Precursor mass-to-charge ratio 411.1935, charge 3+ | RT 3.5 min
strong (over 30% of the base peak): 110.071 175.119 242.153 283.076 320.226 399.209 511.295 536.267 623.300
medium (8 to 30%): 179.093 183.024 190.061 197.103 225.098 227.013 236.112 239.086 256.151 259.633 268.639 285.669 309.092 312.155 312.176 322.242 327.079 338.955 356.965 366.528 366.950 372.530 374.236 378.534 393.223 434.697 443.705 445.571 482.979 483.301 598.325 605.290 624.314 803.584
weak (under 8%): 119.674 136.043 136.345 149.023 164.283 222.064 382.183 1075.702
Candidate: (tmtpro)-S(ph)HSHSHR 99%
Formula: C41[13C]7H76N17[15N]2O17P
Theoretical neutral mass: 1230.5580 Da
Error: +0.6 ppm
Backbone bonds with an ion: 5 of 6
Organism: Homo sapiens
Measured neutral mass: 1230.559 Da
Stretches of unproven order: S1-H2
Fragment ions: 110.071 (immonium H), 175.119 (y1), 197.103 (int HS-CO), 225.098 (int HS), 256.151 (b2-H3PO4^2+), 259.633 (y4-H2O^2+), 268.639 (y4^2+), 312.155 (y5^2+), 312.176 (y2), 378.534 (prec-H3PO4^3+), 382.183 (y3-NH3), 399.209 (y3), 511.295 (b2-H3PO4), 536.267 (y4), 598.325 (b3-H3PO4), 605.290 (y5-H2O), 623.300 (y5)

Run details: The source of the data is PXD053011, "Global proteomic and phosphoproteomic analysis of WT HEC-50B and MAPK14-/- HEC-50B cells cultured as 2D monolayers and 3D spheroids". Sample species: Homo sapiens. Conditions of this sample: strain: HEC-50B; material: cells; time: 12 days culture; extract: phosphopeptides (Fe-NTA enrichment); mixed conditions: wild type and MAPK14 knockout, 2D monolayer and 3D spheroid; fraction: 4. Proteins were proteolysed with trypsin. Acquired on Orbitrap Exploris 480 with HCD.